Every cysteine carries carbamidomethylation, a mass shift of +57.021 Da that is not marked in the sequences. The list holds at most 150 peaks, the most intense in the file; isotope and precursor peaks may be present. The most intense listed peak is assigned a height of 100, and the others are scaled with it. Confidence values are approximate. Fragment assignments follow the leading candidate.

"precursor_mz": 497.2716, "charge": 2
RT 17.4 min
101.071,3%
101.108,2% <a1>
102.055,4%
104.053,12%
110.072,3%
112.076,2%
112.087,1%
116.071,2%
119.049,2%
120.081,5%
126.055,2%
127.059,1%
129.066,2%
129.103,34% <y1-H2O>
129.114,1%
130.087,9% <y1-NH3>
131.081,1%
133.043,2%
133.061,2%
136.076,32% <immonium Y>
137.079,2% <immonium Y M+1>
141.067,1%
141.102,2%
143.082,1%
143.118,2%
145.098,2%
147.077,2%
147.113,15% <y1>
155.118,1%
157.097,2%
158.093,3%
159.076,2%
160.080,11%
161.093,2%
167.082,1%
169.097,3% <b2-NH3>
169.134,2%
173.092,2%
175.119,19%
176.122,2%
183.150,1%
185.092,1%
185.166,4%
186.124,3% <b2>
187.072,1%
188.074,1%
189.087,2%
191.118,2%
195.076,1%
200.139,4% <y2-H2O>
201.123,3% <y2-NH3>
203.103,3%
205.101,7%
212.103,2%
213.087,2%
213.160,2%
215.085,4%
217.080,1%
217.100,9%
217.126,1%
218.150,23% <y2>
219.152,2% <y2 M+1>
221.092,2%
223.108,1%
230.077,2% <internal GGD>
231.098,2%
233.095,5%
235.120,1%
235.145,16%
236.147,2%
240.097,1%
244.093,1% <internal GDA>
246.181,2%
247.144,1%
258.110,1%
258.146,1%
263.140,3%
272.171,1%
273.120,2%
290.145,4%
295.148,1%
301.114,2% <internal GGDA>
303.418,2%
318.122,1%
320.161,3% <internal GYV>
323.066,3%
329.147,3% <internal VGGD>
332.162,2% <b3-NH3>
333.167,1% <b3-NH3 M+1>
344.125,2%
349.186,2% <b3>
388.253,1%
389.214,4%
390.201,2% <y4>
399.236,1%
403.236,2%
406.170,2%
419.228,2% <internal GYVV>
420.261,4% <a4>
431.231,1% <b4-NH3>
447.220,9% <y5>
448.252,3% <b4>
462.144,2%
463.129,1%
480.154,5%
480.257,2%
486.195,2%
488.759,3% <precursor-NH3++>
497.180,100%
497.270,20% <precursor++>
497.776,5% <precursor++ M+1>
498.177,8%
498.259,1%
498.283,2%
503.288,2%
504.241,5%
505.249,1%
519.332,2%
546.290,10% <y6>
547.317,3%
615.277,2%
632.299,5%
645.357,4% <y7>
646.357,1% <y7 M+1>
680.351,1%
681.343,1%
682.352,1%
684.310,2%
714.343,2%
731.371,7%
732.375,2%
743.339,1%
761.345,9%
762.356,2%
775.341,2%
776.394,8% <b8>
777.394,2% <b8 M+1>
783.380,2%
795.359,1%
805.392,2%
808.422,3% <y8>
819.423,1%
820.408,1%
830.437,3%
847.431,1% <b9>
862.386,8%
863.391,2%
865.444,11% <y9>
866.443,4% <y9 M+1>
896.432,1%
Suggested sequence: KGYVVGGDAK (confidence 99%)
Formula: C44H72N12O14 | Explained intensity: 37% | Bond coverage: 8 of 9 | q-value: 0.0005 | From protein: Pentraxin family member (Mptx2, D3YYJ7) | Residues: 140-149 | Residues whose order the peaks leave open: G7-D8

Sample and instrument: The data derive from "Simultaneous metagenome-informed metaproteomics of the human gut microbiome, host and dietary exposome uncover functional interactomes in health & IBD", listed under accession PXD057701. Organisms in this study: Homo sapiens and Mus musculus. The digest was prepared with trypsin. Fragmentation was carried out by HCD.